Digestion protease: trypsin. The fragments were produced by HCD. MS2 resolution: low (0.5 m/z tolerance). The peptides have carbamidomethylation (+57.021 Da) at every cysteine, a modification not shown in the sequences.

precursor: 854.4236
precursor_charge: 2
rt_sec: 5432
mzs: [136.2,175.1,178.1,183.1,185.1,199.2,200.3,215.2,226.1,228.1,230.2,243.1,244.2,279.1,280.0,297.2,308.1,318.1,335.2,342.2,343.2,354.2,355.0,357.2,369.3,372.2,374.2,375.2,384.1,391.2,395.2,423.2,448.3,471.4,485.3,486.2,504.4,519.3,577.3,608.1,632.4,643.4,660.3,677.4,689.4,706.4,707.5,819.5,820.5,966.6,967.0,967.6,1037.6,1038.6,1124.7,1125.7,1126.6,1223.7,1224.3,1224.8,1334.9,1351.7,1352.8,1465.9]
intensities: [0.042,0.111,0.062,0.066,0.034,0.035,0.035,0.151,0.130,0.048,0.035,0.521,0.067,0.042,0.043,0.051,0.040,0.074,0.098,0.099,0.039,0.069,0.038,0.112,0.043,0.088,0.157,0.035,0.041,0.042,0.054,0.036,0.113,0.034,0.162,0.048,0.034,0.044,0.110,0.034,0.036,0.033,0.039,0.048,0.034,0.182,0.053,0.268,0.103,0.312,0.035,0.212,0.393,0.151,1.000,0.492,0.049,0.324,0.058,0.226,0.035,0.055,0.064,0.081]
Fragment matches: 175.1 [y1], 335.2 [y2], 448.3 [y3], 577.3 [y4], 706.4 [y5], 819.5 [y6], 966.6 [y7], 1037.6 [y8], 519.3 [y8^2], 1124.7 [y9], 1223.7 [y10], 1351.7 [y11], 1465.9 [y12], 243.1 [b2], 357.2 [b3], 485.3 [b4], 318.1 [y2-17], 689.4 [y5-17], 226.1 [b2-17], 215.2 [a2], 643.4 [a6], 486.2 [b4 M+1], 707.5 [y5 M+1], 820.5 [y6 M+1], 1038.6 [y8 M+1], 1125.7 [y9 M+1]
Peptide call: LENQVSAFLEEICR
Match confidence: very strong, 99%
Modified residues: only the fixed ones | Chemical formula: C73H118N20O25S | Calculated monoisotopic mass: 1706.8298 Da | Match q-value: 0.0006 | Termini: one end was not made by the enzyme | Stretches of unproven order: L1-E2